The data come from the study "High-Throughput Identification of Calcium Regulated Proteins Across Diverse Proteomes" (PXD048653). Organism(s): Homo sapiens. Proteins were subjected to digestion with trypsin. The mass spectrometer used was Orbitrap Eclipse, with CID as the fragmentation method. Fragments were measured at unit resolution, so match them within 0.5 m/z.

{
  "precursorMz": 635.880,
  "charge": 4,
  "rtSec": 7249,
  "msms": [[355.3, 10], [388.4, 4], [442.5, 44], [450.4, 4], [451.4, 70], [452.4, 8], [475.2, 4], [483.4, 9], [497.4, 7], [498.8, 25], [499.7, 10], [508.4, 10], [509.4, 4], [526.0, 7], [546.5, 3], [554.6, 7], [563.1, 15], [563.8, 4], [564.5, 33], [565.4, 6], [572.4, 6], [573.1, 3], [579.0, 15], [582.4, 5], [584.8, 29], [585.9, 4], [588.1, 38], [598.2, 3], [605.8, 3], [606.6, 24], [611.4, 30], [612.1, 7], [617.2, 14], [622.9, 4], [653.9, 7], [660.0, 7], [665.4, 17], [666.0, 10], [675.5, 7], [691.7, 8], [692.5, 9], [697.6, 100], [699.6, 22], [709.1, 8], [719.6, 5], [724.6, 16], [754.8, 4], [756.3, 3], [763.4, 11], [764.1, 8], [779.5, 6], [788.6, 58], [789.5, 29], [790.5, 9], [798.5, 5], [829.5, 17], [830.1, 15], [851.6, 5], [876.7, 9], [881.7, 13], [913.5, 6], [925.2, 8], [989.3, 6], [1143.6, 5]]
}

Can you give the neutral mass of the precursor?
Evaluating 4 × (m/z − 1.00728) gives 2539.491 Da.

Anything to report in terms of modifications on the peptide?
Yes, it has a TMTpro tag on the N-terminus, a TMTpro tag on K1 and a TMTpro tag on K14.

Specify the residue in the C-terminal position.
Lysine [K].

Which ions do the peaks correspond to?
451.4 = y1; 564.5 = y2; 692.5 = y3; 779.5 = y4; 483.4 = y5++; 611.4 = b6++; 660.0 = b7++; 724.6 = b8++; 788.6 = b9++; 881.7 = b10++; 925.2 = b11++; 989.3 = b12++; 675.5 = y3-NH3; 452.4 = y1 isotope; 565.4 = y2 isotope

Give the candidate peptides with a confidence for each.
* [TMTpro]-K[TMTpro]GISLNPEQWSQLK[TMTpro] | 99%

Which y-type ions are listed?
y1, y2, y3, y4 and y5.